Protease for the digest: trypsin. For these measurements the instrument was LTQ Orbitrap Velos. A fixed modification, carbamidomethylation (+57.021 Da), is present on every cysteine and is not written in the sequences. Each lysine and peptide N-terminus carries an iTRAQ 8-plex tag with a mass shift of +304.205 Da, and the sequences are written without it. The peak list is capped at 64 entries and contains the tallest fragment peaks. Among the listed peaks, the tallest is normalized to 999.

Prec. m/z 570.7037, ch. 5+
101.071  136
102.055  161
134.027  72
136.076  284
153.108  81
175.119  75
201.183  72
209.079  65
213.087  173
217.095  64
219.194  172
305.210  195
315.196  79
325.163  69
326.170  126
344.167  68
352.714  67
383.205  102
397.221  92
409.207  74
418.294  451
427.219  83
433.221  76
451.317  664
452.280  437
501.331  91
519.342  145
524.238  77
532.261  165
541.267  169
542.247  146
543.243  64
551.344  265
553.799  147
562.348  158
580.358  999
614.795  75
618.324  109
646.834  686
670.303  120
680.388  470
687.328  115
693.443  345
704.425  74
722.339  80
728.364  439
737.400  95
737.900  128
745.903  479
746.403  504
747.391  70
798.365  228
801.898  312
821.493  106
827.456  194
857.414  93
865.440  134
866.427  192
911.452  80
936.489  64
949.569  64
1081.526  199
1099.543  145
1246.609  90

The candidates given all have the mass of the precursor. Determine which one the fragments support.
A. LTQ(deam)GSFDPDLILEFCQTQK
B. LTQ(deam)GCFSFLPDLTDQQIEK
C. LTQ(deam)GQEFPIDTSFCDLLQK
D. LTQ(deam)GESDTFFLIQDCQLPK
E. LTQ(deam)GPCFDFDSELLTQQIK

Candidate B.

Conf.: 95%
Peak assignments: 451.317 -> y1 +K | 580.358 -> y2 +E | 693.443 -> y3 +I | 821.493 -> y4 +Q | 949.569 -> y5 +Q | 745.903 -> y10++ | 418.294 -> b1 +L | 519.342 -> b2 +T | 865.440 -> b5 +Q(deam)GC | 1099.543 -> b7 +FS | 1246.609 -> b8 +F | 562.348 -> y2-H2O | 737.400 -> y10-NH3++ | 501.331 -> b2-H2O | 1081.526 -> b7-H2O | 326.170 -> int LPD | 427.219 -> int PDLT | 542.247 -> int PDLTD | 670.303 -> int PDLTDQ | 101.071 -> imm Q | 102.055 -> imm E | 305.210 -> tag ion | 737.900 -> y10-NH3++ iso1 | 746.403 -> y10++ iso1